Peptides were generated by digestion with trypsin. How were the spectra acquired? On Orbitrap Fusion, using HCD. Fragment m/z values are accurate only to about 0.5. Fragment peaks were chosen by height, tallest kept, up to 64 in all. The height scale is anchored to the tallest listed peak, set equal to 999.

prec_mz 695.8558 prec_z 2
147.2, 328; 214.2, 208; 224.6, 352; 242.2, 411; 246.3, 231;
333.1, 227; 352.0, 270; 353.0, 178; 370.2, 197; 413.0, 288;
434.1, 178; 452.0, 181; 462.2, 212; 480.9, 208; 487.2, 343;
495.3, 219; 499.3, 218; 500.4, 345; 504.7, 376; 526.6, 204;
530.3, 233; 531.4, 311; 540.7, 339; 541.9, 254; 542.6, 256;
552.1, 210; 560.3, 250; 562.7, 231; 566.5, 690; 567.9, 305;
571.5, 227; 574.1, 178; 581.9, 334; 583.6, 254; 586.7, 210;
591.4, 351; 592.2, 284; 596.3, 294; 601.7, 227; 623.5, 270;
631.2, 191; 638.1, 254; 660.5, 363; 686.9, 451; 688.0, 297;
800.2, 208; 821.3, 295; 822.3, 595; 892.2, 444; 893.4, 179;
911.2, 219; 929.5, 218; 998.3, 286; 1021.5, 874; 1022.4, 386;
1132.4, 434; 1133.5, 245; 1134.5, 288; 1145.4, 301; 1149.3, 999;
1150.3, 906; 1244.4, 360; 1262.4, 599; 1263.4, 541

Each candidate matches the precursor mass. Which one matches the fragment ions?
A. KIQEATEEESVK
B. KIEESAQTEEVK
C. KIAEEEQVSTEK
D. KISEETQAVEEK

A: KIQEATEEESVK. b and y ions with a match: 17 for A, 9 for B, 6 for C and 9 for D.

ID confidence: 99%
Identified fragments:
mz,ion
147.2,y1
246.3,y2
333.1,y3
462.2,y4
591.4,y5
821.3,y7
892.2,y8
1021.5,y9
1149.3,y10
1262.4,y11
242.2,b2
370.2,b3
499.3,b4
800.2,b7
929.5,b8
1145.4,b10
1244.4,b11
574.1,y5-NH3
552.1,b5-H2O
911.2,b8-H2O
214.2,a2
686.9,precursor-H2O 2+
893.4,y8 M+1
1022.4,y9 M+1
1150.3,y10 M+1
1263.4,y11 M+1